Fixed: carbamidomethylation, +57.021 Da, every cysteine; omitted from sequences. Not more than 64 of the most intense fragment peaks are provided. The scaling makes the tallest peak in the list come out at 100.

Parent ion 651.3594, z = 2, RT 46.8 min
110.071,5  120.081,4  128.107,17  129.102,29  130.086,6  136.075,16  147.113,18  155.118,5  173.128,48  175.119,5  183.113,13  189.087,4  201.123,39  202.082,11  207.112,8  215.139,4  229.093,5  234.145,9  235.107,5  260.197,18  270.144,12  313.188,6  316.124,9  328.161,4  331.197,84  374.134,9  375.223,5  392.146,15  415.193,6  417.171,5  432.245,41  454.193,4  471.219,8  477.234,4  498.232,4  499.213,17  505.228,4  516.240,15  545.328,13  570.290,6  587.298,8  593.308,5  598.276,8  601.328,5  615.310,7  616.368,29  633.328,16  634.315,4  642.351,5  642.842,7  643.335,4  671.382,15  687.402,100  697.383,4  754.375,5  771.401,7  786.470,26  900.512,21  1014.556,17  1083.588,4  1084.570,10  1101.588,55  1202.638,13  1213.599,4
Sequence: VTSNNVAALTPSK
Certainty: high
Mass error: +4.3 ppm; Intensity explained: 77%; Backbone bonds with an ion: 12 of 12; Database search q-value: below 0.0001; Protein's organism: Bacteroides intestinalis; Residues whose order the peaks leave open: none
Fragment annotation: {"129.102": "y1-H2O", "130.086": "y1-NH3", "147.113": "y1", "173.128": "a2", "183.113": "b2-H2O", "189.087": "int TS", "201.123": "b2", "202.082": "int SN", "215.139": "int LT", "229.093": "int NN", "234.145": "y2", "270.144": "b3-H2O", "313.188": "y3-H2O", "316.124": "int SNN", "328.161": "int NNV", "331.197": "y3", "415.193": "int SNNV", "417.171": "int TSNN", "432.245": "y4", "498.232": "b5-H2O", "499.213": "b5-NH3", "516.240": "b5", "545.328": "y5", "593.308": "y12-NH3(2+)", "598.276": "b6-NH3", "615.310": "b6", "616.368": "y6", "642.351": "precursor-H2O(2+)", "642.842": "precursor-NH3(2+)", "687.402": "y7", "786.470": "y8", "900.512": "y9", "1014.556": "y10", "1084.570": "y11-NH3", "1101.588": "y11", "1202.638": "y12"}

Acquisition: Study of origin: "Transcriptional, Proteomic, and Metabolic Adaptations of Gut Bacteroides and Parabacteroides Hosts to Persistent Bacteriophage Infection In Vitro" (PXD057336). Proteins were subjected to digestion with trypsin. Instrument: Orbitrap Exploris 480 (fragmentation by HCD).